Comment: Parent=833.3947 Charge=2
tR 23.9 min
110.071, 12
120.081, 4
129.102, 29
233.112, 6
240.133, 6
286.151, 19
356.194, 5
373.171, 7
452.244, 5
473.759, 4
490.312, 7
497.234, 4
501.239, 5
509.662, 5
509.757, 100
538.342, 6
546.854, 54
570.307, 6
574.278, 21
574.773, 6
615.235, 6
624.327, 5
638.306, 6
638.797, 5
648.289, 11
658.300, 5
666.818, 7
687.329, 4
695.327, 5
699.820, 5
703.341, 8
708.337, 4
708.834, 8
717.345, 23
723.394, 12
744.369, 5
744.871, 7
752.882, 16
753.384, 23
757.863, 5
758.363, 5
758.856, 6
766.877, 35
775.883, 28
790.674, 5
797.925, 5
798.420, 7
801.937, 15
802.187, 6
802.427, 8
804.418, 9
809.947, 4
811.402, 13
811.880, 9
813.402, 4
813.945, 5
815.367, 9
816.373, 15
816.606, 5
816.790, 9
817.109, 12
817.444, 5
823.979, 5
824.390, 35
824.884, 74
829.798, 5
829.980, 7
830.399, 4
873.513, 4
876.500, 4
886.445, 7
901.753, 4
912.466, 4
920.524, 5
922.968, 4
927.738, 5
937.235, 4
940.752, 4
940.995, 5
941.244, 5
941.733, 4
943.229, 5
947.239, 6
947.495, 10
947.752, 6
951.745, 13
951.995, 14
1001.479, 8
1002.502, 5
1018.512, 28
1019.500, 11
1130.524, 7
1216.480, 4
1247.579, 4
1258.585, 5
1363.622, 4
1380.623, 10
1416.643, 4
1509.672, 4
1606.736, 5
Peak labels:
y2 +VD: 233.11
y6: 648.29
y12: 1380.62
y13 +E: 1509.67
b2 +RE: 286.15
b4 +QR: 570.31
b7(2+) +AVY: 452.24
b8 +D: 1018.51
b8(2+): 509.76
b9(2+) +E: 574.28
b10(2+) +Q: 638.31
b11(2+) +G: 666.82
b12(2+) +T: 717.35
b13(2+) +V: 766.88
y4-H2O: 373.17
y5-H2O: 501.24
y12-NH3: 1363.62
b5-NH3: 624.33
b6-NH3: 723.39
b7-NH3: 886.45
b8-NH3: 1001.48
b9-NH3: 1130.52
b10-NH3: 1258.59
b11-NH3(2+): 658.30
b12-NH3: 1416.64
b12-H2O(2+): 708.34
b12-NH3(2+): 708.83
b13-H2O(2+): 757.86
b13-NH3(2+): 758.36
prec-H2O(2+): 824.39
prec-NH3(2+): 824.88
Top hit: REQRAVYDEQGTVD
Match probability: 0.99
Theoretical neutral mass: 1664.7754 Da
Precursor error: -0.3 ppm
Share of listed intensity explained: 46%
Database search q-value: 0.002
Source protein: DnaJ homolog subfamily C member 9 (DNAJC9, Q8WXX5)
Residues: 72-85
Protein's organism: Homo sapiens
Measured neutral mass: 1664.775 Da

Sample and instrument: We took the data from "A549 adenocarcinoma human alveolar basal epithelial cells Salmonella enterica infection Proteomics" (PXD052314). The study's record names Escherichia coli and Homo sapiens. Experimental condition: strain: A549; material: cells. These are peptides measured without any protease digest. Fragmentation by HCD; spectra measured on Orbitrap Exploris 480.